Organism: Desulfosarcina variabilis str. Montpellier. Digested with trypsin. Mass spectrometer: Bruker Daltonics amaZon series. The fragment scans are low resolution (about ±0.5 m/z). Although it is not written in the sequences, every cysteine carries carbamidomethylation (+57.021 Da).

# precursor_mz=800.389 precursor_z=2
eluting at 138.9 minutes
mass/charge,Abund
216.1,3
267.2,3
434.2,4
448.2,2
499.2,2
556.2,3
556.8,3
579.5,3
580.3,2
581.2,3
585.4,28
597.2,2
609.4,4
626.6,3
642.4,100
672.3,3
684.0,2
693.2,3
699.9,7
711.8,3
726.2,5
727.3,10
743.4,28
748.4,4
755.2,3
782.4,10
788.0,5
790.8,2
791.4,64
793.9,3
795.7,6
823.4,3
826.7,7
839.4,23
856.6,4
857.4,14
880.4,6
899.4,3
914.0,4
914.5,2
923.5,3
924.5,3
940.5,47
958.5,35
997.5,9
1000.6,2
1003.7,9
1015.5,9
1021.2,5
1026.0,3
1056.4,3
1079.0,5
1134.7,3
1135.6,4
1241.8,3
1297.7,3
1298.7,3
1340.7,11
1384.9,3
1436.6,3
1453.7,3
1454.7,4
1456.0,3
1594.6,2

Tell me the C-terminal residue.
Lysine, symbol K.

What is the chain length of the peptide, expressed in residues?
It has 14 residues.

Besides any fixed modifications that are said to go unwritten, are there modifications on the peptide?
None.

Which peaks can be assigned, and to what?
m/z 216.1: b2
m/z 448.2: b4-H2O
m/z 585.4: y5
m/z 597.2: b5
m/z 642.4: y6
m/z 726.2: b6-H2O
m/z 727.3: b6-NH3
m/z 743.4: y7
m/z 791.4: precursor-H2O^2+
m/z 839.4: b7-H2O
m/z 856.6: y8
m/z 857.4: b7
m/z 940.5: b8-H2O
m/z 958.5: b8
m/z 997.5: b9-H2O
m/z 1003.7: y9
m/z 1015.5: b9
m/z 1134.7: y10
m/z 1297.7: y11
m/z 1298.7: y11 isotope
m/z 1340.7: b12
m/z 1436.6: b13-NH3
m/z 1453.7: b13

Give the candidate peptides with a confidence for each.
1) NTSYMFITGPEVIK (confidence 99%)

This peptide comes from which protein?
Propionyl-CoA carboxylase beta chain (DSCO28_41560, A0A5K7ZTR7, Desulfosarcina ovata), residues 189 to 202 (not unique: other genes encoding it, 1).